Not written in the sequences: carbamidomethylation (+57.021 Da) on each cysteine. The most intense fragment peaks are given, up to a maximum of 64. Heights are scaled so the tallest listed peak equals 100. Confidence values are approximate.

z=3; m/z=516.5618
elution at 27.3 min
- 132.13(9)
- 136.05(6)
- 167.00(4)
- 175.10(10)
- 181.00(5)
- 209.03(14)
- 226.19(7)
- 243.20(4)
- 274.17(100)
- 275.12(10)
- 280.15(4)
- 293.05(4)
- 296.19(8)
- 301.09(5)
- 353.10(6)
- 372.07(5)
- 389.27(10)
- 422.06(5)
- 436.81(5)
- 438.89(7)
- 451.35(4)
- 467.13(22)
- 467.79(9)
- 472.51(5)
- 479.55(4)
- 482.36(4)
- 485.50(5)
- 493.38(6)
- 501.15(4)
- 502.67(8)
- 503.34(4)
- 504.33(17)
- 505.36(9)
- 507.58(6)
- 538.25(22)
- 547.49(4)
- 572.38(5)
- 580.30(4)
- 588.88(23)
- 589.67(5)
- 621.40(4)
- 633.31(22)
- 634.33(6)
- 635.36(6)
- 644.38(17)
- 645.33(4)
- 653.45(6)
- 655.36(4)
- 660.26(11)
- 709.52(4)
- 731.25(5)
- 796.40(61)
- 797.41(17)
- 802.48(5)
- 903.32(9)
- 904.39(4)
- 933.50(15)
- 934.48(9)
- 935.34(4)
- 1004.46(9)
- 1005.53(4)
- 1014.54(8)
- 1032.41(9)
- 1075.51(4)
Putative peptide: NQETAAHYEDDVR (prob. 0.99)
PTMs: none; Share of listed intensity explained: 62%; Cleavages seen: 11 of 12; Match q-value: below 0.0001; Observed mass: 1546.664 Da; Stretches of unproven order: N1-Q2
Interpreted peaks:
y1 175.10
y2 274.17
y3 389.27
y4 504.33
y5 633.31
y6 796.40
y7 933.50
y7^2 467.13
y8 1004.46
y8^2 502.67
y9 1075.51
y9^2 538.25
y10^2 588.88
y11^2 653.45
b2 243.20
y11-18^2 644.38
b2-17 226.19
immonium Y 136.05
y5 isotope 634.33
y6 isotope 797.41
y7 isotope 934.48
y8 isotope 1005.53

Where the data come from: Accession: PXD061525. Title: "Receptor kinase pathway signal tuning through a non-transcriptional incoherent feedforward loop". Organism: Arabidopsis thaliana. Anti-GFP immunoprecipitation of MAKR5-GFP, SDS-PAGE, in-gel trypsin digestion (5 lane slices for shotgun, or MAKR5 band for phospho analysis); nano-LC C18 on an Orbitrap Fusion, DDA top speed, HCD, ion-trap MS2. Peptides were generated by digestion with trypsin. Acquisition was done on Orbitrap Fusion. Fragment tolerance: 0.5 m/z.